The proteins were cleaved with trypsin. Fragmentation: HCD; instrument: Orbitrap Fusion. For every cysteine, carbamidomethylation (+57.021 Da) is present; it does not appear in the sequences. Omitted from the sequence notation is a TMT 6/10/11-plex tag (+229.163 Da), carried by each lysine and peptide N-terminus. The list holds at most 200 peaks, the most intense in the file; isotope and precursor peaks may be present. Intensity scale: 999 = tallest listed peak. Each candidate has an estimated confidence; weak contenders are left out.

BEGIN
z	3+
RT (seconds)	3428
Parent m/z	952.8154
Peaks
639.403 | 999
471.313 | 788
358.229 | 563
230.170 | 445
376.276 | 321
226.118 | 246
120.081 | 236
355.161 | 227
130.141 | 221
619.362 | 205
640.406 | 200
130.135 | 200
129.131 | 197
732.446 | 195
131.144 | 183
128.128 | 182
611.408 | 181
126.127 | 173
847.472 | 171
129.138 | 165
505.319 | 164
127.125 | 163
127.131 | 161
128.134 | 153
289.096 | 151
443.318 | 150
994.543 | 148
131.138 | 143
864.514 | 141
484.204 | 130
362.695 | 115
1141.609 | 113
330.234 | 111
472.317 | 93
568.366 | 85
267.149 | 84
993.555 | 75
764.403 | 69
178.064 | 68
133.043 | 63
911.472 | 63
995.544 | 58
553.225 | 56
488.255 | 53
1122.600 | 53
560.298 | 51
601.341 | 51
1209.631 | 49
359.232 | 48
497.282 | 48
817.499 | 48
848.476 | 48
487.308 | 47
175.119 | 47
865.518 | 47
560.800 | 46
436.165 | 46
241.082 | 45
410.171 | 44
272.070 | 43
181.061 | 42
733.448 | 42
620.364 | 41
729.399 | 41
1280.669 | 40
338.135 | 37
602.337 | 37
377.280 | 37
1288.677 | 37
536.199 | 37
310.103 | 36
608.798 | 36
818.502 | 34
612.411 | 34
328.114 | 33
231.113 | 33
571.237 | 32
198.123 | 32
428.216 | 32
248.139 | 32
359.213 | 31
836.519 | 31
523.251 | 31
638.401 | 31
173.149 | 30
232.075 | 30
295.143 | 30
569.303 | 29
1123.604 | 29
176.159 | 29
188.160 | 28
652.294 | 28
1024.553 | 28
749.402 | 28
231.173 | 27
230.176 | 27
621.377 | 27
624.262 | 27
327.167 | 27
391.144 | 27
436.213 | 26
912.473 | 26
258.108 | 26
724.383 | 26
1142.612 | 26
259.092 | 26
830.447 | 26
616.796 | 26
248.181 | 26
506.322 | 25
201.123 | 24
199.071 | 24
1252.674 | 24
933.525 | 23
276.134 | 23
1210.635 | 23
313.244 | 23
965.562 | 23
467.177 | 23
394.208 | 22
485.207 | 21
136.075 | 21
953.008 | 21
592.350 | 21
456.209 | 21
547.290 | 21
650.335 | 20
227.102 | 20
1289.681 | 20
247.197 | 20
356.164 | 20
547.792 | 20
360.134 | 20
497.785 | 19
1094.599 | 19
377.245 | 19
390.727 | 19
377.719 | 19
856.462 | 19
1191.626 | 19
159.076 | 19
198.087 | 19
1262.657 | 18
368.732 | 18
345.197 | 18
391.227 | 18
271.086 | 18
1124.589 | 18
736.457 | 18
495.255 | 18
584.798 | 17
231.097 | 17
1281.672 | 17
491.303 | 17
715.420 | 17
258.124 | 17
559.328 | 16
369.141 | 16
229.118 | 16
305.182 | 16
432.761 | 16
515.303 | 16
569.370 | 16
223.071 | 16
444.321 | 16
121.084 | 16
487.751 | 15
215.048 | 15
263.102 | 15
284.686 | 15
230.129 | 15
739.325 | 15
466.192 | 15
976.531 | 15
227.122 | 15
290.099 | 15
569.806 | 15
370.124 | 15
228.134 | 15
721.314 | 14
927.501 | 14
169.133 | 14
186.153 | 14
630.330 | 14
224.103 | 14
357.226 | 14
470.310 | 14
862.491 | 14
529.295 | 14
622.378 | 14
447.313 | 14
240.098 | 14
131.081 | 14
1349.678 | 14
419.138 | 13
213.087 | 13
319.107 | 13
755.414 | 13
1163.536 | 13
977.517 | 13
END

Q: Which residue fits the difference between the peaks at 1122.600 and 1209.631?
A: That is a gap of 87.031, so it matches serine (S) (residue mass 87.032).

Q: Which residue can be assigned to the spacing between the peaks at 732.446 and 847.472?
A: Difference 115.026, in line with aspartate (D) (residue mass 115.027).

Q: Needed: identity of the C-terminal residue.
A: Lysine, i.e. K.

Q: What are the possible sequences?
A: QIPAPQEESACQFFFDLNEK [0.99]

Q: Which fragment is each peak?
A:
| m/z | ion |
|---|---|
| 376.276 | y1 |
| 505.319 | y2 |
| 619.362 | y3 |
| 732.446 | y4 |
| 847.472 | y5 |
| 994.543 | y6 |
| 1141.609 | y7 |
| 1288.677 | y8 |
| 358.229 | b1 |
| 471.313 | b2 |
| 568.366 | b3 |
| 639.403 | b4 |
| 736.457 | b5 |
| 864.514 | b6 |
| 993.555 | b7 |
| 1122.600 | b8 |
| 1209.631 | b9 |
| 1280.669 | b10 |
| 487.308 | y2-H2O |
| 602.337 | y3-NH3 |
| 715.420 | y4-NH3 |
| 830.447 | y5-NH3 |
| 977.517 | y6-NH3 |
| 1124.589 | y7-NH3 |
| 976.531 | b7-NH3 |
| 1191.626 | b9-H2O |
| 1262.657 | b10-H2O |
| 330.234 | a1 |
| 443.318 | a2 |
| 611.408 | a4 |
| 836.519 | a6 |
| 965.562 | a7 |
| 1094.599 | a8 |
| 1252.674 | a10 |
| 131.081 | SA-CO internal |
| 159.076 | SA internal |
| 198.123 | PQ-CO internal |
| 201.123 | DL-CO internal |
| 226.118 | PQ internal |
| 228.134 | LN internal |
| 229.118 | DL internal |
| 231.097 | EE-CO internal |
| 232.075 | AC internal |
| 240.098 | QE-H2O internal |
| 241.082 | EE-H2O internal |
| 248.139 | QF-CO internal |
| 258.108 | QE internal |
| 259.092 | EE internal |
| 263.102 | FD internal |
| 267.149 | FF-CO internal |
| 276.134 | QF internal |
| 289.096 | CQ internal |
| 295.143 | FF internal |
| 319.107 | SAC internal |
| 355.161 | PQE internal |
| 360.134 | ACQ internal |
| 394.208 | PAPQ internal |
| 410.171 | FFD internal |
| 436.165 | CQF internal |
| 484.204 | PQEE internal |
| 523.251 | FFDL internal |
| 571.237 | PQEES internal |
| 652.294 | PAPQEE internal |
| 120.081 | imm(F) |
| 133.043 | imm(C(cam)) |
| 230.170 | whole tag |
| 126.127 | tag reporter |
| 127.125 | tag reporter |
| 127.131 | tag reporter |
| 128.128 | tag reporter |
| 128.134 | tag reporter |
| 129.131 | tag reporter |
| 129.138 | tag reporter |
| 130.135 | tag reporter |
| 130.141 | tag reporter |
| 131.138 | tag reporter |
| 131.144 | tag reporter |
| 121.084 | imm(F) M+1 |
| 227.122 | PQ internal M+1 |
| 290.099 | CQ internal M+1 |
| 356.164 | PQE internal M+1 |
| 359.232 | b1 M+1 |
| 377.280 | y1 M+1 |
| 444.321 | a2 M+1 |
| 472.317 | b2 M+1 |
| 485.207 | PQEE internal M+1 |
| 506.322 | y2 M+1 |
| 569.370 | b3 M+1 |
| 612.411 | a4 M+1 |
| 620.364 | y3 M+1 |
| 640.406 | b4 M+1 |
| 733.448 | y4 M+1 |
| 848.476 | y5 M+1 |
| 865.518 | b6 M+1 |
| 995.544 | y6 M+1 |
| 1123.604 | b8 M+1 |
| 1142.612 | y7 M+1 |
| 1210.635 | b9 M+1 |
| 1281.672 | b10 M+1 |
| 1289.681 | y8 M+1 |